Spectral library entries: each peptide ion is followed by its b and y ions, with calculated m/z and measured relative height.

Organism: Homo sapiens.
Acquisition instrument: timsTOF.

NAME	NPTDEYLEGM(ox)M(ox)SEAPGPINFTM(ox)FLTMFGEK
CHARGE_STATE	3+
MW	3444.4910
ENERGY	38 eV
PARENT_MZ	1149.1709
[333.177, 49] = y3
[480.245, 60] = y4
[557.220, 48] = b5
[611.286, 10] = y5
[712.333, 79] = y6
[720.284, 55] = b6
[741.344, 62] = y12^2
[825.417, 37] = y7
[833.368, 69] = b7
[846.412, 52] = y14^2
[923.449, 100] = y16^2
[958.968, 63] = y17^2
[962.410, 21] = b8
[972.486, 26] = y8
[1019.432, 52] = b9
[1023.489, 72] = y18^2
[1067.005, 47] = y19^2
[1119.521, 41] = y9
[1166.467, 36] = b10
[1220.569, 14] = y10
[1242.551, 35] = y22^2
[1307.073, 47] = y23^2
[1367.637, 15] = y11
[1481.680, 43] = y12
[1529.577, 39] = b13
[1594.764, 33] = y13
[1600.614, 26] = b14
END

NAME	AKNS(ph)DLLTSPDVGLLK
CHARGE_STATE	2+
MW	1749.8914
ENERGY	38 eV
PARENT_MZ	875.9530
[260.197, 53] = y2
[314.182, 68] = b3
[373.281, 32] = y3
[430.302, 35] = y4
[481.181, 25] = b4
[529.371, 74] = y5
[596.208, 25] = b5
[644.398, 59] = y6
[709.292, 30] = b6
[741.451, 34] = y7
[822.376, 100] = b7
[828.483, 44] = y8
[923.423, 24] = b8
[929.530, 65] = y9
[1010.455, 33] = b9
[1042.614, 45] = y10
[1155.698, 37] = y11
[1222.535, 37] = b11
[1270.725, 26] = y12
[1321.604, 37] = b12
[1491.709, 53] = b14
[1604.793, 19] = b15
END

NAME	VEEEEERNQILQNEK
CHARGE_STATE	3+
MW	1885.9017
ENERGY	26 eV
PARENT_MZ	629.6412
[358.161, 70] = b3
[518.257, 44] = y4
[571.817, 100] = y9^2
[572.249, 82] = b9^2
[616.246, 10] = b5
[628.791, 46] = b10^2
[631.341, 46] = y5
[636.339, 68] = y10^2
[700.860, 94] = y11^2
[744.425, 65] = y6
[765.381, 64] = y12^2
[829.903, 95] = y13^2
[894.424, 46] = y14^2
[986.527, 50] = y8
[1143.491, 46] = b9
END

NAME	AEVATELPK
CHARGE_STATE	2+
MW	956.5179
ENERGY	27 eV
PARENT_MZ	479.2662
[300.155, 63] = b3
[357.250, 76] = y3
[486.292, 88] = y4
[587.340, 25] = y5
[658.377, 100] = y6
[757.445, 69] = y7
END

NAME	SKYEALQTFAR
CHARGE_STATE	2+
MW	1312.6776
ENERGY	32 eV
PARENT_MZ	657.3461
[216.134, 36] = b2
[379.198, 64] = b3
[508.240, 63] = b4
[579.277, 37] = b5
[622.331, 67] = y5
[692.361, 19] = b6
[735.415, 57] = y6
[806.452, 59] = y7
[935.495, 100] = y8
[1098.558, 44] = y9
[1139.573, 23] = b10
END